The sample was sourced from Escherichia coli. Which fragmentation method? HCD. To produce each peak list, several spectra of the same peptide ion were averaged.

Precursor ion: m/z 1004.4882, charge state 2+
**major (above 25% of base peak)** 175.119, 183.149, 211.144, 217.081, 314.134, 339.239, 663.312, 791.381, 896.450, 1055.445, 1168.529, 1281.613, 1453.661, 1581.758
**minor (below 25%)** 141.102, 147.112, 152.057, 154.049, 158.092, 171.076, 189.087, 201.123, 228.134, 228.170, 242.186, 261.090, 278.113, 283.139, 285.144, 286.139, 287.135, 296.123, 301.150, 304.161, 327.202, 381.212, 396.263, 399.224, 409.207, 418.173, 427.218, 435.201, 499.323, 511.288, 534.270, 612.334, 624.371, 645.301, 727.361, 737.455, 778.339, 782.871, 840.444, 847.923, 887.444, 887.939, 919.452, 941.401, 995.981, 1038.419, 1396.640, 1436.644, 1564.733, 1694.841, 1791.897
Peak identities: 158.092 y1-NH3, 175.119 y1, 183.149 int. PI-CO, 189.087 a2, 211.144 int. PI, 217.081 b2, 228.134 int. LN, 242.186 int. IK, 261.090 int. ME, 278.113 int. NY, 286.139 a3, 287.135 y2-NH3, 296.123 b3-H2O, 301.150 int. KGD, 304.161 y2, 314.134 b3, 339.239 int. PIK, 396.263 int. PIKG, 399.224 a4, 409.207 b4-H2O, 418.173 y3-NH3, 427.218 b4, 435.201 y3, 511.288 int. PIKGD, 534.270 y4, 612.334 b6, 624.371 int. PIKGDL, 645.301 y5-H2O, 663.312 y5, 727.361 b7, 778.339 y6, 782.871 y13-NH3++, 791.381 y13++, 840.444 b8, 847.923 y14++, 887.444 y15-H2O++, 887.939 y15-NH3++, 896.450 y15++, 941.401 y7, 995.981 precursor-NH3++, 1038.419 y8-NH3, 1055.445 y8, 1168.529 y9, 1281.613 y10, 1396.640 y11, 1436.644 y12-NH3, 1453.661 y12, 1564.733 y13-NH3, 1581.758 y13, 1694.841 y14, 1791.897 y15
Call: SEPIKGDLLNYDEVMER [99%]
Mods: none
Chemical formula: C86H138N22O31S
Monoisotopic mass: 2006.9619 Da
Matched intensity: 94%
Bond coverage: 15 of 16